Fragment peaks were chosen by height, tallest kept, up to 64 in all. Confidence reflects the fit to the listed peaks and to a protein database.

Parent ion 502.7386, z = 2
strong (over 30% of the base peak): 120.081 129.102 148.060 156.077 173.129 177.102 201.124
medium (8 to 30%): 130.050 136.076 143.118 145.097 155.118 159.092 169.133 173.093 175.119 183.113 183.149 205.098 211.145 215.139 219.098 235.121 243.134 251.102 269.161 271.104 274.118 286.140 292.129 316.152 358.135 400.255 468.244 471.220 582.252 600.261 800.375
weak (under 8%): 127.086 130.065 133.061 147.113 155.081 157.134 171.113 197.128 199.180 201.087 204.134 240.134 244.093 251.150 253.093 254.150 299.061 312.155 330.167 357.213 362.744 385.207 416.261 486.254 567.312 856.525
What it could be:
- GFSLELSDH 99%
Theoretical neutral mass: 1003.4611 Da; Cleavages seen: 7 of 8; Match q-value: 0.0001; Protein match: Low-density lipoprotein receptor-related protein 2 (Lrp2, A2ARV4); Location: 2076-2084; Measured neutral mass: 1003.463 Da; Order taken from the database: G1-F2
Interpreted peaks: 120.081 (imm. F); 156.077 (y1); 177.102 (a2); 205.098 (b2); 253.093 (y2-H2O); 271.104 (y2); 274.118 (b3-H2O); 292.129 (b3); 312.155 (internal SLE-H2O); 316.152 (internal LSD); 330.167 (internal SLE); 358.135 (y3); 471.220 (y4); 582.252 (y5-H2O); 600.261 (y5); 800.375 (y7)

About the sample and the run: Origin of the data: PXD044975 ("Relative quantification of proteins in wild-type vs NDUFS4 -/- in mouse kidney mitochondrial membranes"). This one is from Mus musculus. Digestion of the proteins employed trypsin. Instrument: Q Exactive HF; fragmentation: HCD.